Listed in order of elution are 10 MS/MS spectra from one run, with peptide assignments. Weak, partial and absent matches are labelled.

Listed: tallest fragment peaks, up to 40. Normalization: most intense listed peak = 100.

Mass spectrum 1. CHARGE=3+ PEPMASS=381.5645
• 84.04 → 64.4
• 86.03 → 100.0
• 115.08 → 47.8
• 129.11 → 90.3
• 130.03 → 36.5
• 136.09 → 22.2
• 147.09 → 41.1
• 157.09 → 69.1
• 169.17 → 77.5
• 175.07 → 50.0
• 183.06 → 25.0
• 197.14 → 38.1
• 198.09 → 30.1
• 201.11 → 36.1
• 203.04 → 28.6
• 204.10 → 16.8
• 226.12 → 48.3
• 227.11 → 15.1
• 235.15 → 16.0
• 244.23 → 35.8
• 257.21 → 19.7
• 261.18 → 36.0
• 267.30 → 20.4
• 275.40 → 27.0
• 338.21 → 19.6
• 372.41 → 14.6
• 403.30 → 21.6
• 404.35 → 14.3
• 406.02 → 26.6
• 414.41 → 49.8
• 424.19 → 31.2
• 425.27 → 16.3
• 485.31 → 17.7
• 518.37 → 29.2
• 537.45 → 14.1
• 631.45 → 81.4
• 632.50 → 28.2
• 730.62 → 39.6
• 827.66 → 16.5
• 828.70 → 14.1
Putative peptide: AGDAVVILVTGK (very likely, 95%)
Labelled peaks:
• 84.04 → 64.4 none
• 86.03 → 100.0 immonium L/I
• 115.08 → 47.8 none
• 129.11 → 90.3 b2
• 130.03 → 36.5 none
• 136.09 → 22.2 none
• 147.09 → 41.1 y1
• 157.09 → 69.1 none
• 169.17 → 77.5 none
• 175.07 → 50.0 none
• 183.06 → 25.0 none
• 197.14 → 38.1 none
• 198.09 → 30.1 none
• 201.11 → 36.1 none
• 203.04 → 28.6 y4^2+
• 204.10 → 16.8 none
• 226.12 → 48.3 b3-H2O
• 227.11 → 15.1 none
• 235.15 → 16.0 none
• 244.23 → 35.8 b3
• 257.21 → 19.7 b6^2+
• 261.18 → 36.0 none
• 267.30 → 20.4 none
• 275.40 → 27.0 none
• 338.21 → 19.6 none
• 372.41 → 14.6 none
• 403.30 → 21.6 none
• 404.35 → 14.3 none
• 406.02 → 26.6 y8-H2O^2+
• 414.41 → 49.8 b5
• 424.19 → 31.2 none
• 425.27 → 16.3 none
• 485.31 → 17.7 none
• 518.37 → 29.2 none
• 537.45 → 14.1 none
• 631.45 → 81.4 none
• 632.50 → 28.2 none
• 730.62 → 39.6 none
• 827.66 → 16.5 none
• 828.70 → 14.1 none

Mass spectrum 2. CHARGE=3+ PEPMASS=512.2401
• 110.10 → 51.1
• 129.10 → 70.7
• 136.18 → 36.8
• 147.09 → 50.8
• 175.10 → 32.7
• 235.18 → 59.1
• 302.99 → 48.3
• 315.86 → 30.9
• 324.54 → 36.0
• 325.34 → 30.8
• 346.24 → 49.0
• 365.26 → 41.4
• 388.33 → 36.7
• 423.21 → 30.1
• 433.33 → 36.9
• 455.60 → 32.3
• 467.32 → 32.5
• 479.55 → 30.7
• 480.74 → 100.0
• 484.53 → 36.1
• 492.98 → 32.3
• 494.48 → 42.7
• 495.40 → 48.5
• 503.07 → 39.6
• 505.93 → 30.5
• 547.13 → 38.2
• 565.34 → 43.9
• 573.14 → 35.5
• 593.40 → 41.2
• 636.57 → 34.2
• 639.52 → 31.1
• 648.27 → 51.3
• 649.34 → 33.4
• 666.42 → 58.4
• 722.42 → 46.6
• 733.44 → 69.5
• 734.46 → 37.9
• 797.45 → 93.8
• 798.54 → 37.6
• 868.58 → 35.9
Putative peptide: unknown

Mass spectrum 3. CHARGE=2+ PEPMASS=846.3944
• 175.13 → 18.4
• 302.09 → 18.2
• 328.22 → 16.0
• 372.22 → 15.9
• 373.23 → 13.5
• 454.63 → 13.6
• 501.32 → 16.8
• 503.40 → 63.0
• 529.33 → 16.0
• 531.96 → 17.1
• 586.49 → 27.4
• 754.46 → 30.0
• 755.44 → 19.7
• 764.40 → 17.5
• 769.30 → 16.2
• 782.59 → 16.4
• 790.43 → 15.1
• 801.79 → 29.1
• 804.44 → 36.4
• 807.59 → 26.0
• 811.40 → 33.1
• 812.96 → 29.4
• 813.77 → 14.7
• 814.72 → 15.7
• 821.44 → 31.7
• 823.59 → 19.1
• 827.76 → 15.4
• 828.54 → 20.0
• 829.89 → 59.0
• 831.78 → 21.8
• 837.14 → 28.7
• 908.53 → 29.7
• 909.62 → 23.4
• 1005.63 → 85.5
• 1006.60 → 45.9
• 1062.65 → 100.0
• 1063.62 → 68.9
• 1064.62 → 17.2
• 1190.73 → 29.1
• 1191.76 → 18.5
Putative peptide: none found

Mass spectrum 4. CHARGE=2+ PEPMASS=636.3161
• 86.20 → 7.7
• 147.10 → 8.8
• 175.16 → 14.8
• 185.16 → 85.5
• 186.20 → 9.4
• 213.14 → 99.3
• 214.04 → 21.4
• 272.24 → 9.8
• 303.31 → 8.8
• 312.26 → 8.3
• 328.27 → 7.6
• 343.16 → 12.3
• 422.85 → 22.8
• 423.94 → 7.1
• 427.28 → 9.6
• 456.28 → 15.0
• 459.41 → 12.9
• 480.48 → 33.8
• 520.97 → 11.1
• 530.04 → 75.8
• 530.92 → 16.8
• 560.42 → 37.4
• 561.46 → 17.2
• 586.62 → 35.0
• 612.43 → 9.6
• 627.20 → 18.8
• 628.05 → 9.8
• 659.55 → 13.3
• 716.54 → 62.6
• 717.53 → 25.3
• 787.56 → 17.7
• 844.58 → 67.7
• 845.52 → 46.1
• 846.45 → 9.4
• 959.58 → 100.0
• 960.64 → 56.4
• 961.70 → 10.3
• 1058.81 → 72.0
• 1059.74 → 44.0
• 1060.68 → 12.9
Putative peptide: no confident match

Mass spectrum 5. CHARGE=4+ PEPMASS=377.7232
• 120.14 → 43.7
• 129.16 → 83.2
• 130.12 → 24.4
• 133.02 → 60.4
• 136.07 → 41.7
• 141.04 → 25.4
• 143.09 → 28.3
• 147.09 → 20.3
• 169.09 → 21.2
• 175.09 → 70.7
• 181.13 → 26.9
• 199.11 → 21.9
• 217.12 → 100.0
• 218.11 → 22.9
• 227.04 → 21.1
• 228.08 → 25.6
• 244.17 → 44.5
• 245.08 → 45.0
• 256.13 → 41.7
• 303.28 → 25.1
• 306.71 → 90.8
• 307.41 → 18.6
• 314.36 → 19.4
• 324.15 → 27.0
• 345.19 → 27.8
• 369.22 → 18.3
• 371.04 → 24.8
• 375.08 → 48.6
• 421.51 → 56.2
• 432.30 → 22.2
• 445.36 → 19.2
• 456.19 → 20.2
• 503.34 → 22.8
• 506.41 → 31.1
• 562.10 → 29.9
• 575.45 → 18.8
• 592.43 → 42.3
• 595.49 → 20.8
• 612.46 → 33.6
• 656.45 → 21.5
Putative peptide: no peptide assigned

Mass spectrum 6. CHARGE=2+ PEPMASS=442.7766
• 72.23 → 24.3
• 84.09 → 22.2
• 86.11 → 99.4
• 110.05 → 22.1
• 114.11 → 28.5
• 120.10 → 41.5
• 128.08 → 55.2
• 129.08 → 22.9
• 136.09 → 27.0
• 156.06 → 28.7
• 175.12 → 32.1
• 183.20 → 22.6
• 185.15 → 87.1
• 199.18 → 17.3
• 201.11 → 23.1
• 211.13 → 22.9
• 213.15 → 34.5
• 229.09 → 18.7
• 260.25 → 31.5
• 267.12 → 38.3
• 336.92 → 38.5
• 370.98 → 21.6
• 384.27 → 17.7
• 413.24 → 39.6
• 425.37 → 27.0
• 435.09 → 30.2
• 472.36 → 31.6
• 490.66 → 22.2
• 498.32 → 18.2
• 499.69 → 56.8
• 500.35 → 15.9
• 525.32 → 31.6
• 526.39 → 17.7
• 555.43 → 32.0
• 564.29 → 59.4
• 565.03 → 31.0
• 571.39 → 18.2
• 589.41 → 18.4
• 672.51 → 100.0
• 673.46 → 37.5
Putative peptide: not identified

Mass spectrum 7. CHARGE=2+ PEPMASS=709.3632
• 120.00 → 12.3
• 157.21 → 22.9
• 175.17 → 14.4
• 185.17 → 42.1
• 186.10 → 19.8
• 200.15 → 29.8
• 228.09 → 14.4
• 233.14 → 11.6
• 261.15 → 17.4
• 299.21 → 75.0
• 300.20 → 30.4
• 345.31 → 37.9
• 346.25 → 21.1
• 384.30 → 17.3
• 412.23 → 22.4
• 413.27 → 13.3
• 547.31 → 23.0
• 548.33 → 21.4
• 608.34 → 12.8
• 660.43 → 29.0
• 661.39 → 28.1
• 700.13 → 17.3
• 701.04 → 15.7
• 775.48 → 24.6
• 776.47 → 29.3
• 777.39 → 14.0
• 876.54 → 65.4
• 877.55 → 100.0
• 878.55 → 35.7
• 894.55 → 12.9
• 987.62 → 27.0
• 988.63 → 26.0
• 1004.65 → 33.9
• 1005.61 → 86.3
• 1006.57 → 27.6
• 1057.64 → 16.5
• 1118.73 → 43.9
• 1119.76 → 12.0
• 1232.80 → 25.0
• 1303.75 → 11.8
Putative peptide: NALNISSGGSGRER (very likely, 85%)
Labelled peaks:
• 120.00 → 12.3 none
• 157.21 → 22.9 y1-H2O
• 175.17 → 14.4 y1
• 185.17 → 42.1 none
• 186.10 → 19.8 b2
• 200.15 → 29.8 none
• 228.09 → 14.4 none
• 233.14 → 11.6 none
• 261.15 → 17.4 none
• 299.21 → 75.0 b3
• 300.20 → 30.4 none
• 345.31 → 37.9 none
• 346.25 → 21.1 none
• 384.30 → 17.3 none
• 412.23 → 22.4 none
• 413.27 → 13.3 b4
• 547.31 → 23.0 none
• 548.33 → 21.4 none
• 608.34 → 12.8 none
• 660.43 → 29.0 none
• 661.39 → 28.1 y6
• 700.13 → 17.3 none
• 701.04 → 15.7 none
• 775.48 → 24.6 none
• 776.47 → 29.3 none
• 777.39 → 14.0 none
• 876.54 → 65.4 none
• 877.55 → 100.0 none
• 878.55 → 35.7 none
• 894.55 → 12.9 none
• 987.62 → 27.0 y10-H2O
• 988.63 → 26.0 none
• 1004.65 → 33.9 none
• 1005.61 → 86.3 y10
• 1006.57 → 27.6 y10 M+1
• 1057.64 → 16.5 none
• 1118.73 → 43.9 none
• 1119.76 → 12.0 none
• 1232.80 → 25.0 y12
• 1303.75 → 11.8 y13

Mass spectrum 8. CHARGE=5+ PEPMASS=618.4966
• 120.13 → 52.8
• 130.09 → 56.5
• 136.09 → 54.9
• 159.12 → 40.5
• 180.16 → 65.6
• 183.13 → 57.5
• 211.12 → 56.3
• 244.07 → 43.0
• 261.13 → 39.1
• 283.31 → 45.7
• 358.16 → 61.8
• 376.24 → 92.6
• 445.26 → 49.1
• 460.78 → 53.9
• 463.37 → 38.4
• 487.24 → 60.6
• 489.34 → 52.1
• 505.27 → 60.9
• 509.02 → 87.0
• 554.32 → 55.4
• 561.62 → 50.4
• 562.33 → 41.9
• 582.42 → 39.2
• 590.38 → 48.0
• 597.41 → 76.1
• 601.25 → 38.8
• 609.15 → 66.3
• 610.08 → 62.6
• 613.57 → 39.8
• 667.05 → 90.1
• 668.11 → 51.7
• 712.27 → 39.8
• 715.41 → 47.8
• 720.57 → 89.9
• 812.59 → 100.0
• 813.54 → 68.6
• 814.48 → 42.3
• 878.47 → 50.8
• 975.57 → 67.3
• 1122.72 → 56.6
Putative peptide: not identified

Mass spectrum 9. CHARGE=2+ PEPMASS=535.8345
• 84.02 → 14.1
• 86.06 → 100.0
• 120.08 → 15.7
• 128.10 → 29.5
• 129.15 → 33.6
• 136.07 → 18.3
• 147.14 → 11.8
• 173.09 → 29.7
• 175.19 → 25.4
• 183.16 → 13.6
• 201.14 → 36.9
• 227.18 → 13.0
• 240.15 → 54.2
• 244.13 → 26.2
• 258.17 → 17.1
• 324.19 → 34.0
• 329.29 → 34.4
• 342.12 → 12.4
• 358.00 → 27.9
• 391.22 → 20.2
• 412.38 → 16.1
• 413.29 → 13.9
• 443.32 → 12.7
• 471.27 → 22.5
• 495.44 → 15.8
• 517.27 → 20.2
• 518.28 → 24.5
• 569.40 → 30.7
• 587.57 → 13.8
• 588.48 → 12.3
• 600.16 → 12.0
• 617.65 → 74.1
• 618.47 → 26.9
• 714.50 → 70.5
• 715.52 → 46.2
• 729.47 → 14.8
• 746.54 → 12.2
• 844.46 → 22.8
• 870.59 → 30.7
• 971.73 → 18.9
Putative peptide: VTGVPLLFPK (near certain, 99%)
Labelled peaks:
• 84.02 → 14.1 none
• 86.06 → 100.0 immonium L/I
• 120.08 → 15.7 immonium F
• 128.10 → 29.5 none
• 129.15 → 33.6 y1-H2O
• 136.07 → 18.3 none
• 147.14 → 11.8 y1
• 173.09 → 29.7 a2
• 175.19 → 25.4 none
• 183.16 → 13.6 b2-H2O
• 201.14 → 36.9 b2
• 227.18 → 13.0 y2-NH3
• 240.15 → 54.2 b3-H2O
• 244.13 → 26.2 y2
• 258.17 → 17.1 b3
• 324.19 → 34.0 none
• 329.29 → 34.4 a4
• 342.12 → 12.4 none
• 358.00 → 27.9 y6^2+
• 391.22 → 20.2 y3
• 412.38 → 16.1 none
• 413.29 → 13.9 none
• 443.32 → 12.7 none
• 471.27 → 22.5 none
• 495.44 → 15.8 none
• 517.27 → 20.2 none
• 518.28 → 24.5 none
• 569.40 → 30.7 none
• 587.57 → 13.8 none
• 588.48 → 12.3 none
• 600.16 → 12.0 none
• 617.65 → 74.1 y5
• 618.47 → 26.9 y5 M+1
• 714.50 → 70.5 y6
• 715.52 → 46.2 none
• 729.47 → 14.8 none
• 746.54 → 12.2 none
• 844.46 → 22.8 none
• 870.59 → 30.7 y8
• 971.73 → 18.9 y9

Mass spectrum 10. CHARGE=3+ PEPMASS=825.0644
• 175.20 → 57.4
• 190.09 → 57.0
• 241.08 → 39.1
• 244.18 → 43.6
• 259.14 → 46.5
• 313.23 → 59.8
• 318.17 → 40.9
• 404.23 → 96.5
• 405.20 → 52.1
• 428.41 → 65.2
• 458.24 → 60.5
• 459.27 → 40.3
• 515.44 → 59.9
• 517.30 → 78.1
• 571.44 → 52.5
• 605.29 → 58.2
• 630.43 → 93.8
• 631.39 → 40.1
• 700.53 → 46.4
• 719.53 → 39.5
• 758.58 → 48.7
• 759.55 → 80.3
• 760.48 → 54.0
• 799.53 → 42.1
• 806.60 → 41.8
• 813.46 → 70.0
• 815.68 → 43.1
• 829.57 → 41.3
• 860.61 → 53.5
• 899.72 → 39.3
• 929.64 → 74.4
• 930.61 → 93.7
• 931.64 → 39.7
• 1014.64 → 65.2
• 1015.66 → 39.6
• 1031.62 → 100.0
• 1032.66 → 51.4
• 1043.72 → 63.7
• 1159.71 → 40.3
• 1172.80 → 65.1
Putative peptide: unidentified

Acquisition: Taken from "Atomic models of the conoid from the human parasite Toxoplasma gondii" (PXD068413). The biological material was derived from Toxoplasma gondii. Digestion: trypsin. Instrument | Orbitrap Eclipse. Low-resolution MS/MS; allow 0.5 m/z on fragment masses.